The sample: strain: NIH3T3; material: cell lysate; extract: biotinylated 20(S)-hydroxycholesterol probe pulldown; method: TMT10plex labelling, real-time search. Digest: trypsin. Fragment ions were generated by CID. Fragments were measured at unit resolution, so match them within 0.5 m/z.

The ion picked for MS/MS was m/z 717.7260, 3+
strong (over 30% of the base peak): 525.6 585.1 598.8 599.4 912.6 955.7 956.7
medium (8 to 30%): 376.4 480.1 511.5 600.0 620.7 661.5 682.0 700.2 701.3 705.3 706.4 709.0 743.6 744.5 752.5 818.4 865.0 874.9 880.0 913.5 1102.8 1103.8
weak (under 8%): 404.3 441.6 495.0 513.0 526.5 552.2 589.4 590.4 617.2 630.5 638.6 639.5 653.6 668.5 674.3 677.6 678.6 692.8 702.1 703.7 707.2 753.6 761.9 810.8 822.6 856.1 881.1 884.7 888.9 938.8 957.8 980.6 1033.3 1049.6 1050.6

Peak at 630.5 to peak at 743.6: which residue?
The residue matching the gap of 113.1 is leucine or isoleucine (L/I), residue mass 113.1.

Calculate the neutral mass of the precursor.
2150.156 Da. Working: subtract the proton mass 1.00728 from the m/z, then multiply by 3.

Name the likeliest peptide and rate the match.
#1 (+229.16)-VLFYC(+57.02)HFPDLLLTQR - very strong, 99%

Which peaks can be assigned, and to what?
{"404.3": "y3", "525.6": "b6(2+)", "598.8": "b7(2+)", "620.7": "y10(2+)", "630.5": "y5", "705.3": "b9(2+)", "743.6": "y6", "752.5": "b4", "753.6": "b4 iso1", "818.4": "b11(2+)", "874.9": "b12(2+)", "912.6": "b5", "913.5": "b5 iso1", "955.7": "y8", "1049.6": "b6", "1102.8": "y9"}

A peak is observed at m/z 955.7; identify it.
m/z 955.7 represents y8, namely the last 8 residues (PDLLLTQR), charge 1+.

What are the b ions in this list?
b4, b5, b6, b7, b9, b11 and b12.